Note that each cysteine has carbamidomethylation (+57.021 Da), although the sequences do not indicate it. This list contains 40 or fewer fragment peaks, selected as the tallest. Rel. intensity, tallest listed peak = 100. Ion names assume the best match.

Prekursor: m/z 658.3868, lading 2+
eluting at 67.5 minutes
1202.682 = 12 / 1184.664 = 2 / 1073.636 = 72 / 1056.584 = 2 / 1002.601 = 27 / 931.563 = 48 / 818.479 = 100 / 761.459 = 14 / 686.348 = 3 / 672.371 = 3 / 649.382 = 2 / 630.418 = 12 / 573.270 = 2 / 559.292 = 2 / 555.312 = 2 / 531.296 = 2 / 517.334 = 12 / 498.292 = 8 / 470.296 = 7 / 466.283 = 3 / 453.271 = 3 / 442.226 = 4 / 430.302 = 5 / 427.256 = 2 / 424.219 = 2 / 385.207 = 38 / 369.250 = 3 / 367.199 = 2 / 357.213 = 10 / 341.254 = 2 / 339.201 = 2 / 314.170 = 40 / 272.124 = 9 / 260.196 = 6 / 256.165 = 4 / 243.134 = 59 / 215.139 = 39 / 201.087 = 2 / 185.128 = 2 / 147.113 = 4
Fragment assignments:
y1: 147.113
int(AL): 185.128
int(EA): 201.087
a2: 215.139
b2: 243.134
int(AAL): 256.165
y2: 260.196
int(EAA): 272.124
b3: 314.170
a4: 357.213
b4-H2O: 367.199
b4: 385.207
y4: 430.302
y9(2+): 466.283
a5: 470.296
b5: 498.292
y5: 517.334
b6: 555.312
y6: 630.418
parent-H2O(2+): 649.382
b7: 686.348
y7: 761.459
y8: 818.479
y9: 931.563
y10: 1002.601
b11: 1056.584
y11: 1073.636
y12-H2O: 1184.664
y12: 1202.682
Ranking:
1. IEAALGMISGLIK (99%)
Elemental formula: C59H106N14O17S | Precursor error: +0.7 ppm | Cleavages seen: 11 of 12 | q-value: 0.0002 | Protein match: Elongator complex protein 1 (elp1, O59704) | Location: 801-813 | Species: Schizosaccharomyces pombe | Precursor neutral mass: 1314.759 Da | Order not shown by the fragments: G10-L11

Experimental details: Source organism: Schizosaccharomyces pombe. Tandem affinity purification of Cwf28-TAP complexes; DTT reduction, iodoacetamide alkylation, overnight trypsin digestion, C18 microtip cleanup; nanoLC C18 60-min gradient on Orbitrap Elite, DDA Top15 HCD; technical duplicates; MaxQuant iBAQ. The sample: strain: h- cwf28-TAP::KanMX4; genotype: Cwf28 C-terminally TAP-tagged; material: tandem affinity purification eluate from cells; treatment: bait: Cwf28-TAP; medium: YE + 5S, 32 °C; extract: tandem affinity purification, tryptic digest. Cleavage enzyme: trypsin. Instrument: LTQ Orbitrap Elite, HCD.